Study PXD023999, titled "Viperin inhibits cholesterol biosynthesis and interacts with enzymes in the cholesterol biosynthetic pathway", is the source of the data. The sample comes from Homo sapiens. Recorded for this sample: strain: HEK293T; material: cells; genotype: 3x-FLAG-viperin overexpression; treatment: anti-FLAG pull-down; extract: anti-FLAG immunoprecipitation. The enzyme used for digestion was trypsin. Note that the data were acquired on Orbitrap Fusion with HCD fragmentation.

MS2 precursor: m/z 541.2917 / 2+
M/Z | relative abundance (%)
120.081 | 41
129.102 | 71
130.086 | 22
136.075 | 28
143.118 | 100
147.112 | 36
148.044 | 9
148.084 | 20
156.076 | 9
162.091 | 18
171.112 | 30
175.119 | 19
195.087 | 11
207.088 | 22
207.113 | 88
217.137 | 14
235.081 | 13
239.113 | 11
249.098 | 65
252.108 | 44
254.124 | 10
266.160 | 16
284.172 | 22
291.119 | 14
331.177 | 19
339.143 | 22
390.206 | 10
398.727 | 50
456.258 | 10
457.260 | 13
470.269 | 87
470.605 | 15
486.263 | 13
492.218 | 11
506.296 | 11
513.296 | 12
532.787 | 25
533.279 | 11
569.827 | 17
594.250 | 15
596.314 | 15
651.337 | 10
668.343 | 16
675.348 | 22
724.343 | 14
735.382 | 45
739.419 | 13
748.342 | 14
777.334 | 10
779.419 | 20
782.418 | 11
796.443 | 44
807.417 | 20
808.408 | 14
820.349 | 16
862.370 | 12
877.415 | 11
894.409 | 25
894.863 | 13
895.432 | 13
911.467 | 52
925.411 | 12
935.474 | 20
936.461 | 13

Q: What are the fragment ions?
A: y1 (147.112), y4 (486.263), y6 (739.419), y7 (796.443), y7^2+ (398.727), y8 (911.467), b2 (171.112), b6 (596.314), b8 (807.417), b9 (935.474), y1-H2O (129.102), y1-NH3 (130.086), y7-NH3 (779.419), y7-NH3^2+ (390.206), b7-H2O (675.348), a2 (143.118)

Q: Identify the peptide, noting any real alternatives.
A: GLDGPRPNQK (confidence 0.99)

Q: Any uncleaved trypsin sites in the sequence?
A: The peptide contains none.

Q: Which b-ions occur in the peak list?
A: b2, b6, b8 and b9.